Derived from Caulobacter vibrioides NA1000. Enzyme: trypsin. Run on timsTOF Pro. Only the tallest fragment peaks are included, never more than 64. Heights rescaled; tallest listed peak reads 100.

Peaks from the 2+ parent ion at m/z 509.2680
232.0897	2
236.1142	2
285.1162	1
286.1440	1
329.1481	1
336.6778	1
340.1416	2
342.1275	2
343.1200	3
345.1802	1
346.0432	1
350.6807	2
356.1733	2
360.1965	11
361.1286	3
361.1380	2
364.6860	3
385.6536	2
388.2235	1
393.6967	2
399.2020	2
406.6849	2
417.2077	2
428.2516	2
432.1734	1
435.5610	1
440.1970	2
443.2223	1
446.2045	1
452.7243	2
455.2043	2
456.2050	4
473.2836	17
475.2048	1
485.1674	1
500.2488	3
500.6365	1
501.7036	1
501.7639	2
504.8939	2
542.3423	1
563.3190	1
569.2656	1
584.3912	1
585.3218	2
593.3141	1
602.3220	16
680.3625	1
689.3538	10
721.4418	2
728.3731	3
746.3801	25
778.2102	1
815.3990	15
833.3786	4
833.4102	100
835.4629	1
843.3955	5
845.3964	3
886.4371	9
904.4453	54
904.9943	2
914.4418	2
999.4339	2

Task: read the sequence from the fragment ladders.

The precursor sits at m/z 509.2680 with charge 2+, so the neutral mass is 1016.521 Da.

Stepping through the y ions from the C-terminus, beginning from water plus a proton (19.018):
y? 360.1965: +341.1787 = a stretch that the mass alone does not identify
y? 473.2836: +113.0871 = L/I
y? 602.3220: +129.0384 = E
y? 689.3538: +87.0318 = S
y? 746.3801: +57.0263 = G
y? 833.4102: +87.0301 = S
y? 904.4453: +71.0351 = A
From the last y ion to the intact peptide (MH+): 113.08 = L/I

These singly charged ions give only part of the sequence: LASGSEL[gap 341.1787]. Each L may be isoleucine.

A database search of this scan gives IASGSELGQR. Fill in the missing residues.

GQR weighs 341.181, for the gap of 341.1787.
Its calculated mass is 1016.525 Da, and the precursor gives 1016.521.

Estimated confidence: 0.99
Fragment annotation:
  232.0897 internal-SGS
  345.1802 y6^2
  360.1965 y3
  364.6860 y7-H2O^2
  417.2077 y8^2
  452.7243 y9^2
  473.2836 y4
  602.3220 y5
  689.3538 y6
  728.3731 y7-H2O
  746.3801 y7
  815.3990 y8-H2O
  833.4102 y8
  886.4371 y9-H2O
  904.4453 y9